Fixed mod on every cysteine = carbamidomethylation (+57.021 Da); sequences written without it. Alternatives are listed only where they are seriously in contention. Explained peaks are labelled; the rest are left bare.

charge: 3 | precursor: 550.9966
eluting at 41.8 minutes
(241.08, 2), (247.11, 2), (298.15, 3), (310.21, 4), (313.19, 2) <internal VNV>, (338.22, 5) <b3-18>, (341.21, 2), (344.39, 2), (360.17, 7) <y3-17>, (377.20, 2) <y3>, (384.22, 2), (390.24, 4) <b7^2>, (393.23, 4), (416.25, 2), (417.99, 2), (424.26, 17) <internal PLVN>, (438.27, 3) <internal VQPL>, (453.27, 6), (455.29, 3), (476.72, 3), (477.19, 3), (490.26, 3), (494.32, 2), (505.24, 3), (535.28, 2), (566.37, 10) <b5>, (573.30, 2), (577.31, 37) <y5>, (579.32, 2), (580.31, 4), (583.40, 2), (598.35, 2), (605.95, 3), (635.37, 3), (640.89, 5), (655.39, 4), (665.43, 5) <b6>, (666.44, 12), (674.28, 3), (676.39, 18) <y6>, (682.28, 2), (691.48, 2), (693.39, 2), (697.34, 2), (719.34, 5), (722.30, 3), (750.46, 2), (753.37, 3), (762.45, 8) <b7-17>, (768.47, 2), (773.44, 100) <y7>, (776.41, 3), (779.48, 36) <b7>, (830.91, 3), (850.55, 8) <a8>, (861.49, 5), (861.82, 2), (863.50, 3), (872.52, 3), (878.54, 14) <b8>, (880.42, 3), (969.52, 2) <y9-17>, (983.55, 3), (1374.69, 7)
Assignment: KVQPLVNVPVSLAMR (prob. 99%)
Modified residues: none | Molecular formula: C74H131N21O19S | Matched intensity: 65% | Backbone bonds with an ion: 7 of 14 | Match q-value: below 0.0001 | Species: Flavobacterium johnsoniae | Residues whose order the peaks leave open: K1-L5, S11-L12, A13-R15

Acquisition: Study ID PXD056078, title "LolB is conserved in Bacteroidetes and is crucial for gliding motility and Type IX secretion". The sample was sourced from Flavobacterium johnsoniae. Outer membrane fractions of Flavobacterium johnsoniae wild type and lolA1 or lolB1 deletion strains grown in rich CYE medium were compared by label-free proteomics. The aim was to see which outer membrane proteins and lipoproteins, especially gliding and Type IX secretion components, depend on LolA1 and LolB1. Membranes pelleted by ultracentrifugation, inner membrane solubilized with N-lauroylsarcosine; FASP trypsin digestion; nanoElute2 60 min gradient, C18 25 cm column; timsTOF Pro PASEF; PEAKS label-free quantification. Proteins were proteolysed with trypsin. The instrument was timsTOF Pro.